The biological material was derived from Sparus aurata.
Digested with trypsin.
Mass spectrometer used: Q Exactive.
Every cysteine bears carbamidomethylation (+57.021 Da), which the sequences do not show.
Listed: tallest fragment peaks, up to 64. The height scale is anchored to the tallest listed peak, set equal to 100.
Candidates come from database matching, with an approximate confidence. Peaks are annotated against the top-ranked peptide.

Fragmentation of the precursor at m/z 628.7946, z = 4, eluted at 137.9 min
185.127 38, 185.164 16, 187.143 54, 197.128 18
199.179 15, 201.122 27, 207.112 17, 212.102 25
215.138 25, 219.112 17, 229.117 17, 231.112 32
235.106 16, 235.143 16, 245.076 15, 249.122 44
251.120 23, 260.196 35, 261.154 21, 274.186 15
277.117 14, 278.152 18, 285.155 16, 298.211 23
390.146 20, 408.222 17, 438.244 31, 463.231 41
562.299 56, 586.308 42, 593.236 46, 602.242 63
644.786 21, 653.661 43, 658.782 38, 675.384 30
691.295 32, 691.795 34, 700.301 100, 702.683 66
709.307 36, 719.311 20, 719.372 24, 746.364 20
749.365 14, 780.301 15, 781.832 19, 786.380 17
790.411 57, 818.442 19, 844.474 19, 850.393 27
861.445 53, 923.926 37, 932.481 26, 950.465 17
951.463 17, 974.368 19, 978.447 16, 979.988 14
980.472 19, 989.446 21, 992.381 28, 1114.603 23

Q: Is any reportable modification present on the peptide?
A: None.

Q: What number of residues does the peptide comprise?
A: 23 residues.

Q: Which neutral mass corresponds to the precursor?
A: Neutral mass = 4 × (m/z − 1.00728) = 2511.149 Da.

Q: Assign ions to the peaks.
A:
| m/z | ion |
|---|---|
| 278.152 | y2 +MK |
| 463.231 | y4 +NA |
| 562.299 | y5 +V |
| 675.384 | y6 +L |
| 790.411 | y7 +D |
| 861.445 | y8 +A |
| 932.481 | y9 +A |
| 245.076 | b2 +ED |
| 780.301 | b7 |
| 992.381 | b9 +PD |
| 602.242 | b11^2 +PN |
| 658.782 | b12^2 +L |
| 709.307 | b13^2 +T |
| 974.368 | b9-H2O |
| 593.236 | b11-H2O^2 |
| 700.301 | b13-H2O^2 |
| 781.832 | b14-H2O^2 |
| 285.155 | int VNA |

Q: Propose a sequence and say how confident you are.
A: EDFGGHHPDPNLTYAADLVNAMK, confident

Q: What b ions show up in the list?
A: b2, b7, b9, b11, b12 and b13.

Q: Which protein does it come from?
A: Phosphoglucomutase 1 (efcab7, A0A671W646), residues 336 to 358; the same sequence is also encoded elsewhere (other genes: 1).